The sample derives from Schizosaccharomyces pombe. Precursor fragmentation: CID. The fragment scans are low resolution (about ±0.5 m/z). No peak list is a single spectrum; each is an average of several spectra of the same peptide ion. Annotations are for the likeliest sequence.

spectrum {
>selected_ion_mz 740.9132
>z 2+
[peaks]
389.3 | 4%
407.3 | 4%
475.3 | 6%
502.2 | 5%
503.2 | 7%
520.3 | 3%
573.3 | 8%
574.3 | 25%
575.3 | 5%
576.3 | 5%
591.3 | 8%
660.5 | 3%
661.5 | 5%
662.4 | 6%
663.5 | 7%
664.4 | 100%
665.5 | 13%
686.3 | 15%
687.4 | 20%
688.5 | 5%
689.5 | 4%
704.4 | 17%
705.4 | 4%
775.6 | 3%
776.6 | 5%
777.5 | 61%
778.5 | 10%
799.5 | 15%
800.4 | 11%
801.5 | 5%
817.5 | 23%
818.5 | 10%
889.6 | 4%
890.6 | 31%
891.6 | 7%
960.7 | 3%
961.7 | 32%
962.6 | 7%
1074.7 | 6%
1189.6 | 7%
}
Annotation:
y4-H2O	502.2
y4-NH3	503.2
y4	520.3
y5-H2O	573.3
y5-NH3	574.3
y5-NH3+i	575.3
y5	591.3
b6	664.4
b6+i	665.5
y6-NH3	687.4
y6-NH3+i	688.5
y6	704.4
y6+i	705.4
b7	777.5
b7+i	778.5
y7-H2O	799.5
y7	817.5
y7+i	818.5
b8	890.6
b8+i	891.6
b9	961.7
b9+i	962.6
b11-H2O	1189.6
Putative IDs:
1) SNYVSLLIAM[Oxidation]VVR: fairly high
Calculated monoisotopic mass: 1479.8119 Da | Share of listed intensity explained: 81%